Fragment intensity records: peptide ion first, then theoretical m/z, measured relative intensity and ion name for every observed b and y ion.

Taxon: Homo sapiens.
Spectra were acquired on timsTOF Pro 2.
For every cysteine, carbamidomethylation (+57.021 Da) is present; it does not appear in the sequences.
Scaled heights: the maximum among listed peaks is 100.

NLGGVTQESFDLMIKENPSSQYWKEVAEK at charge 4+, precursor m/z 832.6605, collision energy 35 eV
1451.72   24 (y12)
1393.67   30 (y23^2+)
1329.64   50 (y22^2+)
1265.12   29 (y21^2+)
1221.60   42 (y20^2+)
1148.52   43 (b11)
1090.56   59 (y18^2+)
1052.54   42 (y8)
1034.01   42 (y17^2+)
1031.00   46 (b19^2+)
968.49   40 (y16^2+)
911.95   71 (y15^2+)
889.48   21 (y7)
726.36   49 (y12^2+)
575.30   17 (y5)
542.29   52 (b6)
526.77   90 (y8^2+)
445.24   50 (y7^2+)
441.25   4 (b5)
342.18   39 (b4)
285.16   42 (b3)
228.13   100 (b2)

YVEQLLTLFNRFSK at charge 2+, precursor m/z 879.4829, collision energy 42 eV
1125.64   43 (y9)
1012.56   60 (y8)
911.51   24 (y7)
847.46   53 (b7)
798.43   20 (y6)
746.41   87 (b6)
651.36   36 (y5)
633.32   100 (b5)
520.24   18 (b4)
392.18   50 (b3)
263.14   48 (b2)

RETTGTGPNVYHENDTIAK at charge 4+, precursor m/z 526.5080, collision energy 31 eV
927.45   35 (y8)
909.44   35 (y17^2+)
703.34   55 (b7)
700.84   73 (y12^2+)
661.35   43 (y6)
545.76   84 (y9^2+)
545.27   38 (b5)
488.25   100 (b4)
387.20   48 (b3)
218.15   62 (y2)

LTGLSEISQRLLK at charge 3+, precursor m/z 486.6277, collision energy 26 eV
1073.63   93 (y9)
986.60   50 (y8)
857.56   49 (y7)
744.47   44 (y6)
714.40   44 (b7)
672.90   76 (y12^2+)
657.44   50 (y5)
622.37   100 (y11^2+)
599.84   74 (b11^2+)
543.30   71 (b10^2+)
537.32   64 (y9^2+)
529.38   44 (y4)
429.28   15 (y7^2+)
373.28   60 (y3)
272.16   91 (b3)
215.14   33 (b2)

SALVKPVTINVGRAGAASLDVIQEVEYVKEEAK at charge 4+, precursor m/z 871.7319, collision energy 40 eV
1464.76   19 (y12)
1351.67   16 (y11)
1223.62   61 (y10)
1195.67   41 (b24^2+)
1131.15   63 (b23^2+)
1094.57   32 (y9)
1075.05   74 (y20^2+)
1067.12   100 (b22^2+)
1023.62   22 (b10)
1010.58   54 (b21^2+)
995.50   52 (y8)
961.05   80 (b20^2+)
903.53   71 (b19^2+)
866.46   21 (y7)
846.99   73 (b18^2+)
803.48   31 (b17^2+)
796.49   52 (b8)
782.42   53 (y13^2+)
732.88   48 (y12^2+)
703.40   41 (y6)
695.45   47 (b7)
676.34   50 (y11^2+)
668.41   20 (b13^2+)
612.31   64 (y10^2+)
604.33   76 (y5)
596.38   87 (b6)
561.85   72 (b11^2+)
547.79   29 (y9^2+)
499.32   51 (b5)
476.24   31 (y4)
455.29   61 (b9^2+)
433.73   56 (y7^2+)
371.23   51 (b4)
347.19   49 (y3)
272.16   64 (b3)

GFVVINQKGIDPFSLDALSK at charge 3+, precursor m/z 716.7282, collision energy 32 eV
1390.76   27 (y13)
1205.64   35 (y11)
1171.65   31 (b11)
1092.56   6 (y10)
1056.62   67 (b10)
977.53   57 (y9)
972.54   59 (y18^2+)
943.54   56 (b9)
923.01   97 (y17^2+)
886.51   39 (b8)
880.48   23 (y8)
873.48   66 (y16^2+)
816.93   51 (y15^2+)
759.91   66 (y14^2+)
758.42   29 (b7)
733.41   75 (y7)
646.38   57 (y6)
634.85   62 (b12^2+)
586.33   60 (b11^2+)
546.78   77 (y10^2+)
533.29   53 (y5)
516.32   59 (b5)
489.27   71 (y9^2+)
472.27   51 (b9^2+)
440.74   38 (y8^2+)
418.27   71 (y4)
403.23   64 (b4)
304.17   100 (b3)
234.14   56 (y2)
205.10   39 (b2)

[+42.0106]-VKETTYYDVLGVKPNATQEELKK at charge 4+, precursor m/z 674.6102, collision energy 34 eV
1157.62   61 (y10)
966.53   54 (y17^2+)
884.99   50 (y16^2+)
875.48   31 (y7)
827.48   49 (y15^2+)
777.95   100 (y14^2+)
774.44   11 (y6)
764.38   4 (b6)
721.40   76 (y13^2+)
646.38   20 (y5)
643.36   57 (y11^2+)
579.31   55 (y10^2+)
517.33   46 (y4)
438.25   56 (y7^2+)
399.22   40 (b3)

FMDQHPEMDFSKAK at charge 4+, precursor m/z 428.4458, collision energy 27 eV
1052.51   50 (y9)
955.46   90 (y8)
885.36   80 (b7)
826.41   56 (y7)
695.37   33 (y6)
580.35   100 (y5)
478.23   43 (y8^2+)
433.28   85 (y4)
346.24   75 (y3)
279.12   85 (b2)